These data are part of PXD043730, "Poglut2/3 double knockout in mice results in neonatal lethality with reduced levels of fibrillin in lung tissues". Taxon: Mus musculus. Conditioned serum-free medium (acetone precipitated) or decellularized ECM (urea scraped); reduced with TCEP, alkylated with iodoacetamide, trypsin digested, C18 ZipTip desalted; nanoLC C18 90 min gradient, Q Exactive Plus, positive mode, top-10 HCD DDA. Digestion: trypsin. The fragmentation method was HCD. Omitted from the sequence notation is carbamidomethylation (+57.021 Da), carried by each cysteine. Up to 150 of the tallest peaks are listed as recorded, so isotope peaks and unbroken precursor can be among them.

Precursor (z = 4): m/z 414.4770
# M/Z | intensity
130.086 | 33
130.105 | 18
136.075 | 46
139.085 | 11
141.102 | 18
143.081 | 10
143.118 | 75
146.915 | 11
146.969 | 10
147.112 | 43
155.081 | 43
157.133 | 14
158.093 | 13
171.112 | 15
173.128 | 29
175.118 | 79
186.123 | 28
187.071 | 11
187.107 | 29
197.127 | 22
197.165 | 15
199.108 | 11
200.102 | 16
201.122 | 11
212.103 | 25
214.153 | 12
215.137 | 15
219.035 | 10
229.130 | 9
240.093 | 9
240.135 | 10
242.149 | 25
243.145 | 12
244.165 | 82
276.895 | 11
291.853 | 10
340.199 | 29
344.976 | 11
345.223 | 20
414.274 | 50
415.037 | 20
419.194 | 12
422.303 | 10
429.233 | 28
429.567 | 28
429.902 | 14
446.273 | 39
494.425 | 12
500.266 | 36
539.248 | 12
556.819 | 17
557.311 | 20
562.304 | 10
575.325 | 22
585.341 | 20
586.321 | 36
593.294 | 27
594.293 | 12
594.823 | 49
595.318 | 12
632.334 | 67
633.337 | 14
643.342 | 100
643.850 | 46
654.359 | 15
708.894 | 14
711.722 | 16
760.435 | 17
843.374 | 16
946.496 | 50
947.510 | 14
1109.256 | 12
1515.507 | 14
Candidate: GAAGIPGGKGEKGETGLR, confident, 99%
PTMs: none
Mass error: -0.6 ppm
Share of listed intensity explained: 40%
Bond coverage: 10 of 17
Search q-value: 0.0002
Protein match: Collagen alpha-2(I) chain (Col1a2, Q01149)
Residues: 652-669
Protein's organism: Mus musculus
Measured neutral mass: 1653.879 Da
Stretches of unproven order: G1-A3, G4-I5, G7-K9, G10-E11, G16-L17
Peak annotations: 175.12 -> y1, 345.22 -> y3, 446.27 -> y4, 575.33 -> y5, 632.33 -> y6, 760.44 -> y7, 946.50 -> y9, 594.82 -> y12²⁺, 643.34 -> y13²⁺, 429.23 -> y13³⁺, 200.10 -> b3, 158.09 -> y1-NH3, 557.31 -> y5-H2O, 212.10 -> internal PGG, 242.15 -> internal AGI, 243.15 -> internal GGK, 340.20 -> internal PGGK, 429.57 -> y13³⁺ iso1, 429.90 -> y13³⁺ iso2, 633.34 -> y6 iso1, 643.85 -> y13²⁺ iso1